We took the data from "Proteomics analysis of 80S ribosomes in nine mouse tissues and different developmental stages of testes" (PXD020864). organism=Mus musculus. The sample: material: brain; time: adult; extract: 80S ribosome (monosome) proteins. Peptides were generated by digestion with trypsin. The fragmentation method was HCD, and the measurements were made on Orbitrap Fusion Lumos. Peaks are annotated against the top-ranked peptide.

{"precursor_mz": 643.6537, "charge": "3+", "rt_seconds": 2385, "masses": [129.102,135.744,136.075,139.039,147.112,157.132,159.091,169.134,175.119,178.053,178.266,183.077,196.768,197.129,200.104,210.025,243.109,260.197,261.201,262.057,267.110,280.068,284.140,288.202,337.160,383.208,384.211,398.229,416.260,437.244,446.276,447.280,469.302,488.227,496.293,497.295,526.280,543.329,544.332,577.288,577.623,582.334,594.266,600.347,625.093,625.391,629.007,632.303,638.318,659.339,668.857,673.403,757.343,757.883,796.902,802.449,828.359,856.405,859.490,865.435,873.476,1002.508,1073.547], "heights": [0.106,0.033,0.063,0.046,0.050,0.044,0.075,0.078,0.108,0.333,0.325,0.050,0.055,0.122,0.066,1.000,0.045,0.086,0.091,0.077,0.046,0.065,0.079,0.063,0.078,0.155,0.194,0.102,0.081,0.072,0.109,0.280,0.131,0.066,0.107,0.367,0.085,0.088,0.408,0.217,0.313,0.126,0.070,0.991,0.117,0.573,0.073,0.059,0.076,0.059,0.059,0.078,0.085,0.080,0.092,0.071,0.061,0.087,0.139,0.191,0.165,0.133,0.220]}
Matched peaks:
175.119 → y1 +R
416.260 → y3 +LQ
673.403 → y5 +EK
802.449 → y6 +E
873.476 → y7 +A
437.244 → y7++
1002.508 → y8 +E
1073.547 → y9 +A
796.902 → y13++
865.435 → y14++ +H
577.288 → y14+++
200.104 → b2 +AQ
337.160 → b3 +H
594.266 → b5 +EQ
856.405 → b7 +YV
757.343 → b13++
659.339 → y11-H2O++
183.077 → b2-NH3
136.075 → imm. Y
577.623 → y14+++ iso1
Plausible peptides:
1) AQHEQYVAEAEEKLQR [99%]
Molecular formula: C82H129N25O29 | Error: +0.2 ppm | Matched intensity: 24% | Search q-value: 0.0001